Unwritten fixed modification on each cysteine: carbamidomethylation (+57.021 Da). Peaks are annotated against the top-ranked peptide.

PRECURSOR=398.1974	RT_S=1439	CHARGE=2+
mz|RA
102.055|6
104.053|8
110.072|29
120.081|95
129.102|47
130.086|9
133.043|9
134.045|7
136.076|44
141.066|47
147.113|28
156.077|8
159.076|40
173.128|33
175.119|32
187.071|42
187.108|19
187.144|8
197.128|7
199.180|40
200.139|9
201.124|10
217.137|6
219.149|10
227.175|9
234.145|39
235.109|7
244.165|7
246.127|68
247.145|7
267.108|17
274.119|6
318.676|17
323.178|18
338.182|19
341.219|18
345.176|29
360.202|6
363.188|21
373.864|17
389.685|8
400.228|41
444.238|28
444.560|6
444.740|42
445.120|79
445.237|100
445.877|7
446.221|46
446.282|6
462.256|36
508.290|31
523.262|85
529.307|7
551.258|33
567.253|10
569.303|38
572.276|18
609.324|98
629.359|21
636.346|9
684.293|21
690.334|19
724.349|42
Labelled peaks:
147.113 y1
234.145 y2
363.188 y3
462.256 y4
609.324 y5
724.349 y6
187.071 b2
129.102 y1-H2O
130.086 y1-NH3
345.176 y3-H2O
159.076 a2
389.685 p-NH3(2+)
102.055 Imm-E
120.081 Imm-F
Match: ADFVESK (near certain, 99%)
PTMs: none
Monoisotopic mass: 794.3810 Da
Precursor mass error: -1.0 ppm
Intensity explained: 31%
Bond coverage: 6 of 6
Taxon: Homo sapiens
Observed mass: 794.380 Da
Specificity: one end was not made by the enzyme
Order not fixed by the main ion series: none

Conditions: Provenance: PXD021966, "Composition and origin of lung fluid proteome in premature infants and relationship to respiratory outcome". The origin of the sample is Homo sapiens. Sample conditions: material: tracheal aspirate; clinical group: intubated premature infant with lung injury. Digest: trypsin. The spectra come from Q Exactive, and fragmentation was by HCD.